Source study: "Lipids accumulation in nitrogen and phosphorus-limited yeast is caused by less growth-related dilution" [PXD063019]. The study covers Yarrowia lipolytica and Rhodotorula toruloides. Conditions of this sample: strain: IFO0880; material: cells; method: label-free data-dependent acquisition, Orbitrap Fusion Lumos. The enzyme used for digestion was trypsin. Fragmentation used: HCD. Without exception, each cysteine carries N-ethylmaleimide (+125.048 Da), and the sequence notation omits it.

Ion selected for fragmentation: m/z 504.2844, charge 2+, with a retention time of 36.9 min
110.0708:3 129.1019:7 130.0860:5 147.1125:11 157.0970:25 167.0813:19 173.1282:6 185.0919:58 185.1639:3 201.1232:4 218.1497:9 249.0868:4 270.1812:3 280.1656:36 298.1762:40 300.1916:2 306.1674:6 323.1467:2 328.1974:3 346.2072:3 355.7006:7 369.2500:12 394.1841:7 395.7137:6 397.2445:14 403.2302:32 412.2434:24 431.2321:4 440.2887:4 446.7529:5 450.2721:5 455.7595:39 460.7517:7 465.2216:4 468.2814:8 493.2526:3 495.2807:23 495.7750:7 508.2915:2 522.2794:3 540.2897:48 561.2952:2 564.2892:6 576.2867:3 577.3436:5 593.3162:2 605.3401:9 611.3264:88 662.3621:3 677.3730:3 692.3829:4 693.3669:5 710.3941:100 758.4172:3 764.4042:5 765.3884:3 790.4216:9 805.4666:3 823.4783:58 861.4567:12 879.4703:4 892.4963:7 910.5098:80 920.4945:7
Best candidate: PSIVAHGQAK 99%
Theoretical neutral mass: 1006.5560 Da
Bonds covered: 9 of 9
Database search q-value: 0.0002
Observed mass: 1006.554 Da
Annotated peaks: immonium H 110.0708, y1-H2O+ 129.1019, y1-NH3+ 130.0860, y1+ 147.1125, a2+ 157.0970, b2-H2O+ 167.0813, b2+ 185.0919, y2-NH3+ 201.1232, y2+ 218.1497, a3+ 270.1812, b3-H2O+ 280.1656, b3+ 298.1762, internal SIV 300.1916, y6++ 306.1674, internal HGQ 323.1467, y3-H2O+ 328.1974, y3+ 346.2072, y7++ 355.7006, a4+ 369.2500, internal AHGQ 394.1841, b8++ 395.7137, b4+ 397.2445, y4+ 403.2302, y8++ 412.2434, b9++ 431.2321, a5+ 440.2887, y9-H2O++ 446.7529, b5-H2O+ 450.2721, y9++ 455.7595, b5+ 468.2814, precursor-H2O++ 495.2807, precursor-NH3++ 495.7750, y5+ 540.2897, a6+ 577.3436, b6+ 605.3401, y6+ 611.3264, b7+ 662.3621, y7-NH3+ 693.3669, y7+ 710.3941, b8+ 790.4216, y8+ 823.4783, b9+ 861.4567, y9-H2O+ 892.4963, y9+ 910.5098